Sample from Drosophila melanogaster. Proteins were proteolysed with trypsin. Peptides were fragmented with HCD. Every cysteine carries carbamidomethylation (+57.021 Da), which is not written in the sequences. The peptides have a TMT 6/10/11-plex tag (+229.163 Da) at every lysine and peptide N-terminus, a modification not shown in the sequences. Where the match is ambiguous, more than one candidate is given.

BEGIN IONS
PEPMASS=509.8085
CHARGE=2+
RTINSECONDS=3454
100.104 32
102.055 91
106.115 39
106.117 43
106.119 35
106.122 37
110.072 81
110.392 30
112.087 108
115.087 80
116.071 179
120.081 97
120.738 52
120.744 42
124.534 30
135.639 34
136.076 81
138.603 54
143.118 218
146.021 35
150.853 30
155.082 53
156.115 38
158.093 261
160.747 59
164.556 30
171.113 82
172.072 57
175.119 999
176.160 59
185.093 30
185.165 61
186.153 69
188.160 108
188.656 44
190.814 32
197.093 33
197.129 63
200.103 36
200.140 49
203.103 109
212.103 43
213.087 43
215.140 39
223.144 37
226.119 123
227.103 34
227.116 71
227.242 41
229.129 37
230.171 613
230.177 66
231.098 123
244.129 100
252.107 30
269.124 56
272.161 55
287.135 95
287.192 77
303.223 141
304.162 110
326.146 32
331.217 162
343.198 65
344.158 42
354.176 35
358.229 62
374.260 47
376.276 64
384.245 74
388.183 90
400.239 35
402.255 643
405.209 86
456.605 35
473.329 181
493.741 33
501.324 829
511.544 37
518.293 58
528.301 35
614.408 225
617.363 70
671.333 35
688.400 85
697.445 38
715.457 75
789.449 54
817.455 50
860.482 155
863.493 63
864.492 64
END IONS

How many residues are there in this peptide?
Its length is 7 residues.

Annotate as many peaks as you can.
102.055 is imm(E); 112.087 is imm(R-NH3); 143.118 is int(AV-CO); 158.093 is y1-NH3; 171.113 is int(AV); 175.119 is y1; 197.129 is int(IT-H2O); 203.103 is int(TE-CO); 213.087 is int(TE-H2O); 215.140 is int(IT); 230.171 is tag ion; 231.098 is int(TE); 287.135 is y2-NH3; 303.223 is a1; 304.162 is y2; 331.217 is b1; 374.260 is a2; 384.245 is b2-H2O; 388.183 is y3-NH3; 402.255 is b2; 405.209 is y3; 473.329 is a3; 501.324 is b3; 518.293 is y4; 614.408 is b4; 617.363 is y5; 688.400 is y6; 697.445 is b5-H2O; 715.457 is b5

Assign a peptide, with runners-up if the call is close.
TAVITER [confident]

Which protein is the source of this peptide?
FI03643p (polybromo-RA, B7FNJ0), residues 664 to 670 (other genes whose proteins hold it: 1).

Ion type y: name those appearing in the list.
y1, y2, y3, y4, y5 and y6.

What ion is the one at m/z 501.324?
The peak at m/z 501.324 is the ion b3, which here means the first 3 residues (TAV), charge 1+.